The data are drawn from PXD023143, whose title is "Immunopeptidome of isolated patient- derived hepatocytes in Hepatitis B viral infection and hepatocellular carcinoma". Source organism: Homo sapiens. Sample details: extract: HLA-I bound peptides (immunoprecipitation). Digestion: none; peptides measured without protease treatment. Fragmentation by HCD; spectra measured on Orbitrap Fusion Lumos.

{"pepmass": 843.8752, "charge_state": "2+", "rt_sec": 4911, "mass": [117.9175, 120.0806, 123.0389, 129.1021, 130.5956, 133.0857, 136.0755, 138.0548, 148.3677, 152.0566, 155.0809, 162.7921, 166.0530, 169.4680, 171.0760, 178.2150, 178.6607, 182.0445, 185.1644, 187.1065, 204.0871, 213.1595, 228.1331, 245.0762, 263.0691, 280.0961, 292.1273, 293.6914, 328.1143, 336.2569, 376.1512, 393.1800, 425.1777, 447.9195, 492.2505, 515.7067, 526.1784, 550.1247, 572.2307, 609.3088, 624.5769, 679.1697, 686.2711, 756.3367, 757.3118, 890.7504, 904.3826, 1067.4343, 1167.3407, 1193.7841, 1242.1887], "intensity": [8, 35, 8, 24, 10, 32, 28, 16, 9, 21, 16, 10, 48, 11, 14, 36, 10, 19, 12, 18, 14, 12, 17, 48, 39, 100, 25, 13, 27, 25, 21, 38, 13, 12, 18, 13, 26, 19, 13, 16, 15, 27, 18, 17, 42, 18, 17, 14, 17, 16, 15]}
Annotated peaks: y1+ +M[+15.9949] 166.0530, y2+ +N 280.0961, y3+ +L 393.1800, y4+ +V 492.2505, b2+ +DE 245.0762, b5+ +AQQ 572.2307, b6+ +N 686.2711, b7+ +A 757.3118, b8+ +F 904.3826, b9+ +Y 1067.4343, y2-NH3+ 263.0691, y3-NH3+ 376.1512, internal VL-CO 185.1644, internal VL 213.1595, internal QV 228.1331, internal YQ 292.1273, Imm-F 120.0806, Imm-Y 136.0755
Matches:
* DEAQQNAFYQVLNM[+15.9949] | very strong, 99%
Molecular formula: C72H107N19O26S
Calculated monoisotopic mass: 1685.7355 Da
Error: +0.2 ppm
Bond coverage: 10 of 13
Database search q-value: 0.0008
Organism: Staphylococcus aureus